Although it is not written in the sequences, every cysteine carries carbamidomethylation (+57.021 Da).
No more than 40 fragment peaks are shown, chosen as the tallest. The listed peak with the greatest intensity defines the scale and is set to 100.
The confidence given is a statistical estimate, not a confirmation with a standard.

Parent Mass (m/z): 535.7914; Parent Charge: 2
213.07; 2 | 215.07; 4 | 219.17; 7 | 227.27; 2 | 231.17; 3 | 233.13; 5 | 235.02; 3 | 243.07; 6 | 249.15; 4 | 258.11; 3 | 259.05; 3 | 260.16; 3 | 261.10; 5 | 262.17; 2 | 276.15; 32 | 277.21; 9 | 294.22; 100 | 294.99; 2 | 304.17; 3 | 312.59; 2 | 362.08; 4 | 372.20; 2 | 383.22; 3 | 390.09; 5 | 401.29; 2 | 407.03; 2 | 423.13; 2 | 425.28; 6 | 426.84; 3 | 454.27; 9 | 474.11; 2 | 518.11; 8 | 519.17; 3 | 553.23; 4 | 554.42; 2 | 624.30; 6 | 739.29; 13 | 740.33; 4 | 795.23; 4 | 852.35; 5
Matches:
1) AFIDAVAAHR (confidence 99%)
Calculated mass: 1069.5669 Da
Matched intensity: 58%
Backbone bonds with an ion: 6 of 9
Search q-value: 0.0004
Precursor neutral mass: 1069.568 Da
Stretches of unproven order: A1-F2, A8-R10
Annotated peaks:
| m/z | ion |
|---|---|
| 383.22 | y3 |
| 454.27 | y4 |
| 553.23 | y5 |
| 624.30 | y6 |
| 312.59 | y6(2+) |
| 739.29 | y7 |
| 852.35 | y8 |
| 426.84 | y8(2+) |
| 219.17 | b2 |
| 518.11 | b5 |
| 294.22 | y2-H2O |
| 304.17 | a3 |
| 519.17 | b5 iso1 |
| 740.33 | y7 iso1 |

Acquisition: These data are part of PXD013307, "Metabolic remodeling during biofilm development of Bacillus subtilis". Material from Bacillus subtilis subsp. subtilis NCIB 3610 = ATCC 6051 = DSM 10 was analysed. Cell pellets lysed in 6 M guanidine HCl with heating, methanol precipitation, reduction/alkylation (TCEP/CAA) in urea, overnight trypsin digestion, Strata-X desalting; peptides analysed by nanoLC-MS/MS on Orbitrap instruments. Recorded for this sample: strain: NCIB 3610; material: pellicle biofilm cells; time: 32 h. Digestion: trypsin. Fragmentation mode: HCD. Fragment masses are of low resolution, good to about 0.5 m/z.